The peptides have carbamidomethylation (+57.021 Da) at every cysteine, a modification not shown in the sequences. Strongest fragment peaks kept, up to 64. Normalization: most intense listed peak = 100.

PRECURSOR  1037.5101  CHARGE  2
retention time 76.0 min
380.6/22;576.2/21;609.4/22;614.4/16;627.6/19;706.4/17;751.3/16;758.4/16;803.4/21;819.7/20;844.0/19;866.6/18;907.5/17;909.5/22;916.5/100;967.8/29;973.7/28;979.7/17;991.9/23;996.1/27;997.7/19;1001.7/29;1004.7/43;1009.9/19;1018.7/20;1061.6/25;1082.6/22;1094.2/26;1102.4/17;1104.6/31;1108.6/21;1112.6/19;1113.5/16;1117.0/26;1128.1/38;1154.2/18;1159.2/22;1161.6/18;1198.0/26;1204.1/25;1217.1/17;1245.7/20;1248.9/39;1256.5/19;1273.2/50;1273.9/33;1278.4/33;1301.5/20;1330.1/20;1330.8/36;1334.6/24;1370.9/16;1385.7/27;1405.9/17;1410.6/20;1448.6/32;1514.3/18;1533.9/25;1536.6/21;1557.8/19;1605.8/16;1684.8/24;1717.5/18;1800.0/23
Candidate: [Formyl]-VDVQAGACEGKLELSVDGAK
Estimated confidence: 0.80
Labelled peaks: 576.2 = y_6, 1245.7 = y_12, 1405.9 = y_13, 1533.9 = y_15, 803.4 = y_16²⁺, 916.5 = y_18²⁺, 1256.5 = b_12, 1385.7 = b_13, 1684.8 = b_16, 1800.0 = b_17

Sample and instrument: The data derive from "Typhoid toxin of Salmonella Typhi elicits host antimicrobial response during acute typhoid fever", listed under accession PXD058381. Species: Homo sapiens. The sample: material: blood plasma, immunodepleted of 14 abundant proteins. Proteins were proteolysed with trypsin. These are CID spectra acquired on LTQ Orbitrap Elite. Low-resolution MS/MS; allow 0.5 m/z on fragment masses.